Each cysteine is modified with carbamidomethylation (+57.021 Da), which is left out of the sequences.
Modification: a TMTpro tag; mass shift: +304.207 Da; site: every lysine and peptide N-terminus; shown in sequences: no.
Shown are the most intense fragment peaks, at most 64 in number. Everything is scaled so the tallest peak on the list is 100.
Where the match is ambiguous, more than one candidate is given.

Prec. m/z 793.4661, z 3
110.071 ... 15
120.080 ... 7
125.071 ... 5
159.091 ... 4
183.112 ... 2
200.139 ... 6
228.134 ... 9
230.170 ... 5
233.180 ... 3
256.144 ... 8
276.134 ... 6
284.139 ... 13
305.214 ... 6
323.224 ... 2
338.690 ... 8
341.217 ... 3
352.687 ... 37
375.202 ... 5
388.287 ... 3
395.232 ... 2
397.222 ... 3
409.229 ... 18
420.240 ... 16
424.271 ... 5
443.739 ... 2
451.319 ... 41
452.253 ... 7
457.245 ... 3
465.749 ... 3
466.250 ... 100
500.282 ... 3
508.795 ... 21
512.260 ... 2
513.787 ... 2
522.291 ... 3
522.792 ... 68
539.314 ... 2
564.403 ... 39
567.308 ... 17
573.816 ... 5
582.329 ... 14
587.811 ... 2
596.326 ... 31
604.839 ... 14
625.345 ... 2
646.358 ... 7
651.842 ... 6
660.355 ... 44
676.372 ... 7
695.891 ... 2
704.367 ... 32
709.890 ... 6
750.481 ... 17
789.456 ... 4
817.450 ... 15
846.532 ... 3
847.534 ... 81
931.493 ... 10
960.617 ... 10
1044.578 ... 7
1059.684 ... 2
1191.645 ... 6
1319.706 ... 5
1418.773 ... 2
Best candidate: DFHINLFQVLPWLK, probability 0.99
Mods: only the fixed ones; Elemental formula: C104[13C]14H178N22[15N]4O25; Monoisotopic mass: 2377.3808 Da; Explained intensity: 86%; Backbone bonds with an ion: 13 of 13; Protein: Complement factor B (CFB, P00751); Protein positions: 740-753; Organism: Homo sapiens
What each peak is: 110.071 -> imm. H, 120.080 -> imm. F, 159.091 -> imm. W, 200.139 -> IN-CO internal, 228.134 -> IN internal, 256.144 -> PW-CO internal, 276.134 -> FQ internal, 284.139 -> PW internal, 305.214 -> whole tag, 341.217 -> INL internal, 352.687 -> b3(2+), 375.202 -> NLF internal, 397.222 -> LPW internal, 409.229 -> b4(2+), 420.240 -> b1, 424.271 -> y4(2+), 451.319 -> y1, 457.245 -> b5-H2O(2+), 466.250 -> b5(2+), 512.260 -> FHIN internal, 513.787 -> b6-H2O(2+), 522.792 -> b6(2+), 539.314 -> a2, 564.403 -> y2, 567.308 -> b2, 587.811 -> b7-NH3(2+), 596.326 -> b7(2+), 651.842 -> b8-NH3(2+), 660.355 -> b8(2+), 676.372 -> a3, 704.367 -> b3, 709.890 -> b9(2+), 750.481 -> y3, 789.456 -> a4, 817.450 -> b4, 847.534 -> y4, 931.493 -> b5, 960.617 -> y5, 1044.578 -> b6, 1059.684 -> y6, 1191.645 -> b7, 1319.706 -> b8, 1418.773 -> b9

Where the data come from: Source organism: Homo sapiens. Proteins were cut into peptides with trypsin. MS2 spectra: HCD, acquired on Orbitrap Exploris 480.